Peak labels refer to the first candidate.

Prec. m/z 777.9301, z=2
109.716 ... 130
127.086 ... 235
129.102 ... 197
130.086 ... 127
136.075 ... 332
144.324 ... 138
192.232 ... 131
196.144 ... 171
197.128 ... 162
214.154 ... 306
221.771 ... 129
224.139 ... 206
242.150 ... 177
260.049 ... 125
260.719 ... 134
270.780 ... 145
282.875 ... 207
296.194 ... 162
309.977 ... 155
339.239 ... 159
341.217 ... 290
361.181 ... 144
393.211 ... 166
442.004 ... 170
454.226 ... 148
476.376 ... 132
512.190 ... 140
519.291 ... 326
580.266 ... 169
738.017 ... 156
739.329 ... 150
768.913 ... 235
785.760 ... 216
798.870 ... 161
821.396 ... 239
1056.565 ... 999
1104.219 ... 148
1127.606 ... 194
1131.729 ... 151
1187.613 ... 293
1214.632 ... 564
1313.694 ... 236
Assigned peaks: a2 (214.154), b2-18 (224.139), b2 (242.150), b3 (341.217), y3 (361.181), precursor-18^2 (768.913), y10 (1056.565), y11 (1127.606), y12 (1214.632), y13 (1313.694)
Call: QLVSAPTALALEGER
Estimated confidence: 0.90
Alternatives: none close
Modifications: none
Formula: C67H115N19O23
Explained intensity: 37%
Backbone bonds with an ion: 5 of 14
Protein match: Nuclear pore complex protein Nup214 (nup214, A0A671VCC1)
Residues: 407-421
Taxon: Sparus aurata
Measured neutral mass: 1553.846 Da

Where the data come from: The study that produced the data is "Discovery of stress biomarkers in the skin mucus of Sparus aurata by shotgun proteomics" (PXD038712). Sample from Sparus aurata. Recorded for this sample: material: skin mucus; treatment: hypoxia. Protein digestion was performed with trypsin. The peptides were measured on Q Exactive.